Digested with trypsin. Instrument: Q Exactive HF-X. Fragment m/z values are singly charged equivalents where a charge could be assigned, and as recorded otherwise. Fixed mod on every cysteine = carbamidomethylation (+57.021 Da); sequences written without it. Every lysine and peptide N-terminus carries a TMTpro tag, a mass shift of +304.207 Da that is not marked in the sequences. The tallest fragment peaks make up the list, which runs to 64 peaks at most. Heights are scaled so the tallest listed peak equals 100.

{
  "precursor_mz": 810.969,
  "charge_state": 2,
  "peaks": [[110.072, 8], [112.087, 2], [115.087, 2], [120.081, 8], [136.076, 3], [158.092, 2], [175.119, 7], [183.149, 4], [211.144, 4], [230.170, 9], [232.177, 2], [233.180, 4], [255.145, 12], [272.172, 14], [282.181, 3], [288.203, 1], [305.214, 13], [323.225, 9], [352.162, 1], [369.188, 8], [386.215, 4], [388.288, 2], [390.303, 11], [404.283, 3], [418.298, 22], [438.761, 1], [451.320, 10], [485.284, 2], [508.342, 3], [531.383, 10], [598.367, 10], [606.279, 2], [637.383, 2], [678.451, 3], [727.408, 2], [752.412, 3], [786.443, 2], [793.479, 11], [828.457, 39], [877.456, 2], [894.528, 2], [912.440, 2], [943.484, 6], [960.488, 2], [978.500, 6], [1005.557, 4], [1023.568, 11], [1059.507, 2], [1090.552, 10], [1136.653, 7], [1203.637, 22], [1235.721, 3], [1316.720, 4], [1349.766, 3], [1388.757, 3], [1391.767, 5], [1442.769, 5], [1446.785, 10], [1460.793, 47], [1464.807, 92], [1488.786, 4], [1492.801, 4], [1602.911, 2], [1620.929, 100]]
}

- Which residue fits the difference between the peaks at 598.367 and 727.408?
  Observed 129.041, residue mass 129.043, matched to glutamate (E).

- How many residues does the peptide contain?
  It contains 11 residues.

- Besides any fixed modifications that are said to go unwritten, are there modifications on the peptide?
  None.

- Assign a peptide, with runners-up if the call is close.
  1) ILFDTELVNPR [99%]

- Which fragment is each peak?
  112.087 -> imm(R-NH3), 120.081 -> imm(F), 158.092 -> y1-NH3, 175.119 -> y1, 255.145 -> y2-NH3, 272.172 -> y2, 305.214 -> intact tag, 369.188 -> y3-NH3, 386.215 -> y3, 390.303 -> a1, 418.298 -> b1, 485.284 -> y4, 531.383 -> b2, 598.367 -> y5, 678.451 -> b3, 727.408 -> y6, 793.479 -> b4, 828.457 -> y7, 894.528 -> b5, 943.484 -> y8, 1005.557 -> b6-H2O, 1023.568 -> b6, 1090.552 -> y9, 1136.653 -> b7, 1203.637 -> y10, 1235.721 -> b8, 1349.766 -> b9, 1620.929 -> precursor

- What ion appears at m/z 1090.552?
  At m/z 1090.552: y9, corresponding to the last 9 residues (FDTELVNPR), charge 1+.

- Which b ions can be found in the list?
  b1, b2, b3, b4, b5, b6, b7, b8 and b9.